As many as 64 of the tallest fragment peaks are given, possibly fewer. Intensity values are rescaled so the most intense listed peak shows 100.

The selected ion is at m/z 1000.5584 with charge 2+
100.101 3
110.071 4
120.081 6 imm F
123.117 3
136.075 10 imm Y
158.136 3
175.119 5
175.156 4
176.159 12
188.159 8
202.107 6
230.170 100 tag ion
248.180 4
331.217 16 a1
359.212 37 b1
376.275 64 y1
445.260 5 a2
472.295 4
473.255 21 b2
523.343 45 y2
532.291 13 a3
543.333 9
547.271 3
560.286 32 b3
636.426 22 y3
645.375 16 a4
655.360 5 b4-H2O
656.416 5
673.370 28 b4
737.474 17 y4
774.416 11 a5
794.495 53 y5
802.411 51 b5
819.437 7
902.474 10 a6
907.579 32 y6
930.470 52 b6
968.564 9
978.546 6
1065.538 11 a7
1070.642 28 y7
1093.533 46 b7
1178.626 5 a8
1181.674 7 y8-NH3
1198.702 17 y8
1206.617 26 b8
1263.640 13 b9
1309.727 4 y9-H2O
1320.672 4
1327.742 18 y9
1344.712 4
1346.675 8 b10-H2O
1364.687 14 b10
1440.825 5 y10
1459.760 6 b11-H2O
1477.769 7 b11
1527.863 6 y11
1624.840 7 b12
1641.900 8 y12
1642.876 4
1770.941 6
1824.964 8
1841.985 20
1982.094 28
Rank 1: [+229.1629]-ENSLEQYLGTLFK[+229.1629], 0.99
Calculated mass: 1999.1032 Da
Mass error: -0.5 ppm
Explained intensity: 84%
Backbone bonds with an ion: 12 of 12
Protein: Uncharacterized protein (NEMVEDRAFT_v1g240326, A7RS57)
Position in protein: 124-136
Neutral mass: 1999.102 Da

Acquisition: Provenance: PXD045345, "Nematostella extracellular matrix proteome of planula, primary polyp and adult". Sample organism: Nematostella vectensis. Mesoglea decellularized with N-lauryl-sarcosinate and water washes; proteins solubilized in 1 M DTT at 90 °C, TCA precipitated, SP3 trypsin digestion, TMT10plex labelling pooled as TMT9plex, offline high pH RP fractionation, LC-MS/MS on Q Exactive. Sample conditions: material: decellularized mesoglea (extracellular matrix). The digest was prepared with trypsin. Mass spectrometer used: Q Exactive.